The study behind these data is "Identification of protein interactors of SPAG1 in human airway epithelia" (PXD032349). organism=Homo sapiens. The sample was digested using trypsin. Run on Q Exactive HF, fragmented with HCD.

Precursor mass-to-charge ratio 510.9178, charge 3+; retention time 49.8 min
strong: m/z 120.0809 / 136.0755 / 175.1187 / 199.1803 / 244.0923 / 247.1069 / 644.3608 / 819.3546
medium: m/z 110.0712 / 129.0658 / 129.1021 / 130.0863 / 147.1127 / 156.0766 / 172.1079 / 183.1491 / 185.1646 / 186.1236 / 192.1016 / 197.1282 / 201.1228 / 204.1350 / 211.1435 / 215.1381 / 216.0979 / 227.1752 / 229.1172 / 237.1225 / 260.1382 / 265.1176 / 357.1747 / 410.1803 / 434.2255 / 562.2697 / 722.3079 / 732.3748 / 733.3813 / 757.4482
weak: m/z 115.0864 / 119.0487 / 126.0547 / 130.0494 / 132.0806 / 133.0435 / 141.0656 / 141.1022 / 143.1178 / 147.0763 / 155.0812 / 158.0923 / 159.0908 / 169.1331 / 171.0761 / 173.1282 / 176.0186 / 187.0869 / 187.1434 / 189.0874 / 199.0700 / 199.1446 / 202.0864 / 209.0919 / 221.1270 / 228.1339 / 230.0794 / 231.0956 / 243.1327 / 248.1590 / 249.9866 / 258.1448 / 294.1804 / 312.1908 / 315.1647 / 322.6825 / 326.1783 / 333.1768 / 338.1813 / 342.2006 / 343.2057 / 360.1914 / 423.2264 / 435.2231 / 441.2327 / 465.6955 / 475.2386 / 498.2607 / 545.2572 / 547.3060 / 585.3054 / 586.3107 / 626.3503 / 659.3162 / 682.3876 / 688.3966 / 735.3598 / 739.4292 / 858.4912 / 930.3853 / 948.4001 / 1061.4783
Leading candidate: (cam)-ADLLLEPC(cam)SHYR (favoured, 80%); alternatively AD(cam)LLLEPC(cam)SHYR (outside chance, 10%)
The fragments leave the site open.
Protein: Myosin-14 (MYH14, Q7Z406)
Residues: 317-328
Taxon: Homo sapiens
Observed mass: 1529.732 Da
Ion assignments for the first candidate:
136.0755 immonium Y
819.3546 y(6)
244.0923 b(2)
175.1187 y(1)
410.1803 y(6)(2+)
722.3079 y(5)
216.0979 a(2)
562.2697 y(4)
129.0658 b(1)
357.1747 b(3)
110.0712 immonium H
1061.4783 y(8)
948.4001 y(7)
133.0435 immonium C(cam)
465.6955 y(7)-18(2+)
338.1813 y(2)
158.0923 y(1)-17
475.2386 y(3)
342.2006 int(DLL)
930.3853 y(7)-18